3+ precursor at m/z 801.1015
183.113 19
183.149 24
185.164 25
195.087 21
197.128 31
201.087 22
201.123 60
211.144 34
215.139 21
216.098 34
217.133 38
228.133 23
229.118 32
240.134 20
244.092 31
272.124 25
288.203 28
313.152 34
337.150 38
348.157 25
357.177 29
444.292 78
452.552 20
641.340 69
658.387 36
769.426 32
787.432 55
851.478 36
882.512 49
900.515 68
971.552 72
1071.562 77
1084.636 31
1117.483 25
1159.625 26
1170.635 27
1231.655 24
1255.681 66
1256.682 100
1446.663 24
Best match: SFIHGVPLYGVM[Oxidation]IALEVDGVLR (prob. 98%)
Calculated mass: 2400.2875 Da; Precursor error: -2.0 ppm; Share of listed intensity explained: 58%; Cleavages seen: 11 of 21; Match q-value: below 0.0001; Source protein: Histidinol-phosphatase (imp, Q8KCJ1); Protein's organism: Chlorobaculum tepidum; Precursor neutral mass: 2400.283 Da; Stretches of unproven order: S1-V6, P7-L8, Y9-G10, V17-D18, G19-V20, L21-R22
Annotation:
183.15: int. PL-CO
195.09: int. HG
197.13: int. VP
201.12: int. EV-CO
211.14: int. PL
229.12: int. EV
272.12: int. VDG
288.20: y2
444.29: y4
641.34: b6
658.39: y6
769.43: y7-H2O
787.43: y7
851.48: b8
882.51: y8-H2O
900.52: y8
971.55: y9
1071.56: b10
1084.64: y10
1170.64: b11

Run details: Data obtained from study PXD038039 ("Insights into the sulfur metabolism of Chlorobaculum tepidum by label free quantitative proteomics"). Species sampled: Chlorobaculum tepidum TLS. Sample conditions: material: whole cell lysate; time: 20 hours post incubation. The peptides result from digestion with trypsin. Tandem mass spectra were obtained by HCD.